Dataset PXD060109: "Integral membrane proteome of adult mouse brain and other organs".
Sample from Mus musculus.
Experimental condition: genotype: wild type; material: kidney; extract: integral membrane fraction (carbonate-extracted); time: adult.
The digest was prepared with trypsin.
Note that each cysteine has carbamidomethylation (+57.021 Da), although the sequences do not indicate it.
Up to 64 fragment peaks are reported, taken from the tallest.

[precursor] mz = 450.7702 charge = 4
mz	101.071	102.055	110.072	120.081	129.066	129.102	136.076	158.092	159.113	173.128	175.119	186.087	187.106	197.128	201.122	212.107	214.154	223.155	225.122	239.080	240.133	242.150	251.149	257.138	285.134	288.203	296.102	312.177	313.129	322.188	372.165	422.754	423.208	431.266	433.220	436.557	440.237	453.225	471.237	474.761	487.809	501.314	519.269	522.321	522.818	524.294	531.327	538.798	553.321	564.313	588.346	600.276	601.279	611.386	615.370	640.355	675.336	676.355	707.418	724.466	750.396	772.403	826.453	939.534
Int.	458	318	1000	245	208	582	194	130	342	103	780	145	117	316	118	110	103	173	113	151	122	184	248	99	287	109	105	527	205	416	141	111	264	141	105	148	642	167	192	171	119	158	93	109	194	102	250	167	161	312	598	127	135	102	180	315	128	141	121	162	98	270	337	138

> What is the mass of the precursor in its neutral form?
1799.052 Da, i.e. (m/z − 1.00728) × 4.

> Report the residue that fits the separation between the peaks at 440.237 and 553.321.
It works out to 113.084, which fits leucine or isoleucine (L/I) (residue mass 113.084).

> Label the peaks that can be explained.
175.119 (y1), 312.177 (y2), 440.237 (y3), 553.321 (y4), 640.355 (y5), 826.453 (y7), 939.534 (y8), 538.798 (y9²⁺), 611.386 (b5), 724.466 (b6), 431.266 (b7²⁺), 487.809 (b8²⁺), 531.327 (b9²⁺), 158.092 (y1-NH3), 423.208 (y3-NH3), 212.107 (y3-NH3²⁺), 240.133 (b2-NH3), 120.081 (b2-H2O²⁺), 422.754 (b7-NH3²⁺), 522.321 (b9-H2O²⁺), 522.818 (b9-NH3²⁺), 615.370 (b11-H2O²⁺), 159.113 (int SV-CO), 173.128 (int LS-CO), 187.106 (int SV), 201.122 (int LS), 214.154 (int QL-CO), 223.155 (int LH-CO), 242.150 (int QL), 251.149 (int LH), 101.071 (immonium Q), 110.072 (immonium H)

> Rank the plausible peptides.
KQLQLLHLSVSLQHR - firm, 99%
Likely co-fragmented peptide: HFSVEGQLEFR/3 at m/z 450.23, with 285.134 (b2), 322.188 (y2), 372.165 (b3), 471.237 (b4), 564.313 (y4), 600.276 (b5)